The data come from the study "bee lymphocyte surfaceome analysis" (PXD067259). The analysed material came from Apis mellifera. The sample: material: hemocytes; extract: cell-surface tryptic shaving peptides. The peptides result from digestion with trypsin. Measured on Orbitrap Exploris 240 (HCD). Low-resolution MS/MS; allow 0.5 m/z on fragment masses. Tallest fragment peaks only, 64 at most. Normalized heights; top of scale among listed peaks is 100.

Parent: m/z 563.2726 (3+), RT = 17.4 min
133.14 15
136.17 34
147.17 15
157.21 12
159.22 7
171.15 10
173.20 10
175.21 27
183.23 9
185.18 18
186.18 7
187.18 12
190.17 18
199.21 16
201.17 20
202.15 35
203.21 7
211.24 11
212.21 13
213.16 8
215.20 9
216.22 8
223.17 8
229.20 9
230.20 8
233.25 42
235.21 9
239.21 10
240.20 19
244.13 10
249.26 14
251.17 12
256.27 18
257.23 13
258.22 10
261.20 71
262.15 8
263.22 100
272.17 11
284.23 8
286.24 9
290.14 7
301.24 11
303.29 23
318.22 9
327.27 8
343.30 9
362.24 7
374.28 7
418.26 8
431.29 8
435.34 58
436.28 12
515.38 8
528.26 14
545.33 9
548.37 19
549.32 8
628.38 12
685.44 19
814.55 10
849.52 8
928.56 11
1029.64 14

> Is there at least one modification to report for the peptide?
No, none.

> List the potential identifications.
QQSSDITNEHLPYR (confidence 99%)

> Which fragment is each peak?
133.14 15 n/a
136.17 34 imm Y
147.17 15 n/a
157.21 12 y1-H2O
159.22 7 n/a
171.15 10 n/a
173.20 10 n/a
175.21 27 y1
183.23 9 n/a
185.18 18 n/a
186.18 7 n/a
187.18 12 n/a
190.17 18 n/a
199.21 16 n/a
201.17 20 n/a
202.15 35 n/a
203.21 7 n/a
211.24 11 n/a
212.21 13 n/a
213.16 8 n/a
215.20 9 n/a
216.22 8 n/a
223.17 8 n/a
229.20 9 a2
230.20 8 n/a
233.25 42 n/a
235.21 9 n/a
239.21 10 b2-H2O
240.20 19 b2-NH3
244.13 10 n/a
249.26 14 n/a
251.17 12 n/a
256.27 18 n/a
257.23 13 n/a
258.22 10 n/a
261.20 71 n/a
262.15 8 n/a
263.22 100 n/a
272.17 11 n/a
284.23 8 n/a
286.24 9 n/a
290.14 7 n/a
301.24 11 n/a
303.29 23 n/a
318.22 9 n/a
327.27 8 b3-NH3
343.30 9 y5++
362.24 7 n/a
374.28 7 n/a
418.26 8 y3-NH3
431.29 8 b4
435.34 58 y3
436.28 12 y3 M+1
515.38 8 y8++
528.26 14 b5-H2O
545.33 9 n/a
548.37 19 y4
549.32 8 y4 M+1
628.38 12 n/a
685.44 19 y5
814.55 10 y6
849.52 8 n/a
928.56 11 y7
1029.64 14 y8

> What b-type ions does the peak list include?
b4.

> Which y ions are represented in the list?
y1, y3, y4, y5, y6, y7 and y8.

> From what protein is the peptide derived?
Bee antiviral protein-1 (bap-1, A0A222LPT2), residues 342 to 355 (shared; other genes: 1).

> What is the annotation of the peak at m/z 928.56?
You are looking at y7 at m/z 928.56, which corresponds to the last 7 residues (NEHLPYR), charge 1+.